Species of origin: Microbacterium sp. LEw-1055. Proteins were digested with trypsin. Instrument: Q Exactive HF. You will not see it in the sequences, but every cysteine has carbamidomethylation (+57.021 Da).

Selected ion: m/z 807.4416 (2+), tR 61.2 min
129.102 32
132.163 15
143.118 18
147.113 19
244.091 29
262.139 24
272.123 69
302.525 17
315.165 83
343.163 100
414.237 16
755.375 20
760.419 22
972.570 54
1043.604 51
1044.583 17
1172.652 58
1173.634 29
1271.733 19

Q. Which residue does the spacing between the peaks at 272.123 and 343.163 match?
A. Here the gap is 71.040, a match for alanine (A) with its residue mass of 71.037.

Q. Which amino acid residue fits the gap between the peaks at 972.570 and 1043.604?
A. That is a gap of 71.034, so it matches alanine (A) (residue mass 71.037).

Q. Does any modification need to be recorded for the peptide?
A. No, there is none to report.

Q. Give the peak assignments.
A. 147.113 -> y1; 262.139 -> y2; 760.419 -> y6; 972.570 -> y8; 1043.604 -> y9; 1172.652 -> y10; 1271.733 -> y11; 272.123 -> b3; 343.163 -> b4; 129.102 -> a2; 315.165 -> a4; 244.091 -> internal GDA

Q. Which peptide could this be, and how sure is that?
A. {"VGDAVEALVLQKEDK": "99%"}